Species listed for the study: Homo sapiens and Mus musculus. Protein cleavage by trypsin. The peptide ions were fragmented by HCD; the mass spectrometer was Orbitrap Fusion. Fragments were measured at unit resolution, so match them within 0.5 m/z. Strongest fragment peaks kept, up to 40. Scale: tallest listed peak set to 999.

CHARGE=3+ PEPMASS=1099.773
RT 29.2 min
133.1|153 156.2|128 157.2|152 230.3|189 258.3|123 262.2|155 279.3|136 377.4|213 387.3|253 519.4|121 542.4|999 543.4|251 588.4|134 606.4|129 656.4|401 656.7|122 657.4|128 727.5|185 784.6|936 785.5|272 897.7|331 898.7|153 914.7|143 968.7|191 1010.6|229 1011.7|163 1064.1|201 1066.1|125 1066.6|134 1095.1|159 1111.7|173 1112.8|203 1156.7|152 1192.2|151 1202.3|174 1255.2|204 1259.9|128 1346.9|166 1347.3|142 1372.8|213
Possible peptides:
#1 AIC[+57.0215]TC[+57.0215]PSGYTGPAC[+57.0215]SQDVDEC[+57.0215]ALGANPC[+57.0215]EH (90%)
Modifications: carbamidomethylation on C3, carbamidomethylation on C5, carbamidomethylation on C14, carbamidomethylation on C21 and carbamidomethylation on C28 | Formula: C131H201N39O51S5 | Calculated mass: 3296.2937 Da | Matched intensity: 61% | Backbone bonds with an ion: 11 of 29 | Protein match: Neurogenic locus notch homolog protein 1 (Notch1, Q01705) | Position in protein: 396-425 | Protein's organism: Mus musculus
Fragment ions:
m/z 156.2: y1
m/z 542.4: y4
m/z 543.4: y4 13C
m/z 588.4: b5-H2O
m/z 606.4: b5
m/z 656.4: y5
m/z 727.5: y6
m/z 784.6: y7
m/z 785.5: y7 13C
m/z 897.7: y8
m/z 898.7: y8 13C
m/z 968.7: y9
m/z 1010.6: b9
m/z 1011.7: b9 13C
m/z 1111.7: b10
m/z 1156.7: b21-H2O++
m/z 1192.2: b22-H2O++
m/z 1346.9: y25++
m/z 1372.8: y12